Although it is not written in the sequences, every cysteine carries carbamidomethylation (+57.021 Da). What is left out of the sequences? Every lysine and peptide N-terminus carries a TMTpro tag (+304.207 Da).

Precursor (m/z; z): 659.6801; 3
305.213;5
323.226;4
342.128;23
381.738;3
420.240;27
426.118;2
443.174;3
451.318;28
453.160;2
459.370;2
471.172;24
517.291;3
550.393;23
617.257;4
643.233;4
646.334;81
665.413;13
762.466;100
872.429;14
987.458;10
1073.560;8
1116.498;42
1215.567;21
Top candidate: DPEPEDEVPDVK (confident, 99%)
Chemical formula: C74[13C]14H139N15[15N]4O31; Precursor error: -2.6 ppm; Share of listed intensity explained: 88%; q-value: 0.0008; Protein: Small ribosomal subunit protein uS5m (MRPS5, P82675); Position in protein: 394-405; Protein's organism: Homo sapiens
Ions assigned:
305.213;5 "cleaved tag"
323.226;4 "unknown"
342.128;23 "int(PED)"
381.738;3 "y4++"
420.240;27 "b1"
426.118;2 "unknown"
443.174;3 "unknown"
451.318;28 "y1"
453.160;2 "unknown"
459.370;2 "unknown"
471.172;24 "int(EPED)"
517.291;3 "b2"
550.393;23 "unknown"
617.257;4 "unknown"
643.233;4 "unknown"
646.334;81 "b3"
665.413;13 "y3"
762.466;100 "y4"
872.429;14 "b5"
987.458;10 "b6"
1073.560;8 "unknown"
1116.498;42 "b7"
1215.567;21 "b8"

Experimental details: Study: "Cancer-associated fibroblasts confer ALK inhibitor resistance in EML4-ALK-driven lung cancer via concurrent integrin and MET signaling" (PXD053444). Organism(s): Homo sapiens. The study asks how cancer-associated fibroblasts make EML4-ALK-driven non-small cell lung cancer cells resistant to ALK kinase inhibitors. Cell-type-specific labelling with amino acid precursors (CTAP) was combined with TMTpro 16-plex expression proteomics to compare cancer cells in monoculture and in coculture with fibroblasts, treated with vehicle (DMSO) or an ALK inhibitor, with 4 replicates each. All runs here are high-pH fractions of one multiplexed pool. Sample details: run type: fraction series; extract: whole proteome (no phospho-enrichment); tmt channels: vehicle (DMSO) or ALK inhibitor (AL1), monoculture or coculture with fibroblasts, 4 replicates each; fraction: 19. Proteins were digested with trypsin. The data come from Q Exactive.